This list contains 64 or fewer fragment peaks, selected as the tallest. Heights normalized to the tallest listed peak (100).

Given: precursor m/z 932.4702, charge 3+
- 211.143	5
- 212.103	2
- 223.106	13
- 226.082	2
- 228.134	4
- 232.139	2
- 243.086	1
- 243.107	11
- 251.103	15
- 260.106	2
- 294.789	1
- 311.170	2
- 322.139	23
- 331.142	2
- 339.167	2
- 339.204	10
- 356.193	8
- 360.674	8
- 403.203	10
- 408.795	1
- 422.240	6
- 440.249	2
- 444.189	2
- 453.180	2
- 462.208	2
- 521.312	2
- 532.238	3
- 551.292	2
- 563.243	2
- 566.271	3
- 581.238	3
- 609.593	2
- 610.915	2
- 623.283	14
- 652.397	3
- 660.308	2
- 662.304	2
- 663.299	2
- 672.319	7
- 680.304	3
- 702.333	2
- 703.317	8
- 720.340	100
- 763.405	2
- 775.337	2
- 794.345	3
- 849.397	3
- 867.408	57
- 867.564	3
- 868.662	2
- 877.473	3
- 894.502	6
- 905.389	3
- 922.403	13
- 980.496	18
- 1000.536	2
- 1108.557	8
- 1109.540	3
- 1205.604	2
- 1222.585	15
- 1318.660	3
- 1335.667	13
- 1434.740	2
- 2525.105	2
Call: SYAMQVNQPLQTVLNQLFPGYGNGR (prob. 99%)
Precursor mass error: +1.0 ppm; Matched intensity: 83%; Taxon: Homo sapiens; Precursor neutral mass: 2794.389 Da; Order not shown by the fragments: S1-Y2, P9-T12, G22-N23, G24-R25
Peak assignments:
internal PL 211.143
a2 223.106
internal QV 228.134
y2 232.139
internal NQ 243.107
b2 251.103
internal MQ 260.106
b3 322.139
internal AMQ 331.142
internal QPL 339.204
internal LNQ 356.193
y7++ 360.674
y4 403.203
internal PLQT 440.249
b4 453.180
y5 566.271
b5 581.238
y6 623.283
internal PLQTVL 652.397
b6-H2O 662.304
b6 680.304
y7-NH3 703.317
y7 720.340
b7 794.345
y8 867.408
b8-NH3 905.389
b8 922.403
y9 980.496
y10 1108.557
y11 1222.585
y12-NH3 1318.660
y12 1335.667
y13 1434.740

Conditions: The specimen is from Homo sapiens. The study measures proteins newly made in response to brain-derived neurotrophic factor by combining azidohomoalanine labelling and click-chemistry enrichment (BONCAT) with SILAC (BONLAC). These runs are HEK cell experiments, analysed as BONCAT-enriched and whole-lysate samples in forward and reverse (label swap) SILAC setups, each fractionated by HILIC. Experimental condition: material: cultured cells; fraction: HILIC fraction 14. Digest: trypsin. Dissociation method: HCD.